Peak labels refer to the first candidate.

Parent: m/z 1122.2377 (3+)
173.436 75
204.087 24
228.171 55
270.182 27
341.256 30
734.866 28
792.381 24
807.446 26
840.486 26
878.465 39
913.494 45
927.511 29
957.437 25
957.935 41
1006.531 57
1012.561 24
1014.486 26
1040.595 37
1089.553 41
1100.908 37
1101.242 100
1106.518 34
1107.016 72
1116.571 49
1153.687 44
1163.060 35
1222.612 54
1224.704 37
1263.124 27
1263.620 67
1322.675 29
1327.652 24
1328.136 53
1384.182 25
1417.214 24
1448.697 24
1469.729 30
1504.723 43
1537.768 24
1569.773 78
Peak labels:
228.171,b2
341.256,b3
734.866,y12 2+
792.381,y13 2+
807.446,y6
840.486,b7
878.465,y7
927.511,b8
957.437,y17 2+
957.935,y17 2+ isotope
1006.531,y8
1040.595,b9
1100.908,parent-CH4SO 3+
1101.242,parent-CH4SO 3+ isotope
1106.518,y20 2+
1107.016,y20 2+ isotope
1116.571,parent-NH3 3+
1153.687,b10
1163.060,y21 2+
1222.612,y10
1224.704,b11
1263.124,y23 2+
1263.620,y23 2+ isotope
1327.652,y24 2+
1328.136,y24 2+ isotope
1384.182,y25 2+
1448.697,y26 2+
First choice: VKLQELESLIANLGTGDDM(+15.99)VTDQAFEDRLK
Est. probability: 0.99
Modified residues: oxidation on M19; Theoretical neutral mass: 3363.6868 Da; Mass error: +1.3 ppm; Explained intensity: 69%; Species: Mus musculus

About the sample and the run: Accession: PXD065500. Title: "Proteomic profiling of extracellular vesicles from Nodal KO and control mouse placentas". Taxon: Mus musculus. Experimental condition: material: placental extracellular vesicles; time: embryonic day 10.5; extract: size exclusion chromatography EVs, gel band. The peptides come from proteins digested with trypsin. These spectra were measured on Orbitrap Fusion.